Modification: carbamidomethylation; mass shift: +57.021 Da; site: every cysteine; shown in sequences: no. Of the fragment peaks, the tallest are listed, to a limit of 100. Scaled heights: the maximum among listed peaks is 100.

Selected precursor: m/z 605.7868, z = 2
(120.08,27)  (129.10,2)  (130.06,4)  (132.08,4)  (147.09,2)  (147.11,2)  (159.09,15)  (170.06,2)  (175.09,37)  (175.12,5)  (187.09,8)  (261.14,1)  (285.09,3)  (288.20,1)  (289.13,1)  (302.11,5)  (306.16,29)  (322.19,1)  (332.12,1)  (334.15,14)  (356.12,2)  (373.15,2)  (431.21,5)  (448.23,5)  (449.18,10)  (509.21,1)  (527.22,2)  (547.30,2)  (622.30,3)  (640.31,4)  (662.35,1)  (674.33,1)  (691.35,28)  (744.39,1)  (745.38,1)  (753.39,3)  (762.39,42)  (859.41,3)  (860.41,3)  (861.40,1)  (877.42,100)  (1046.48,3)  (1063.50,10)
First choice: FWDASGVCLR, 99%
PTMs: only the fixed ones
Matched intensity: 78%
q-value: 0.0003
Precursor neutral mass: 1209.559 Da
Residues the ladder does not order: S5-G6
Annotated peaks: 120.08 immonium F | 159.09 immonium W | 175.12 y1 | 288.20 y2 | 302.11 int(WD) | 306.16 a2 | 334.15 b2 | 373.15 int(WDA) | 431.21 y3-NH3 | 448.23 y3 | 449.18 b3 | 547.30 y4 | 674.33 y6-NH3 | 691.35 y6 | 762.39 y7 | 859.41 y8-H2O | 860.41 y8-H2O isotope | 877.42 y8 | 1046.48 y9-NH3 | 1063.50 y9

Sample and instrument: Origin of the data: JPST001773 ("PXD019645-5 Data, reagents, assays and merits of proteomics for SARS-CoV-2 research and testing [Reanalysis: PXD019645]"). The protease used was trypsin. Note that the instrument was Orbitrap Fusion Lumos.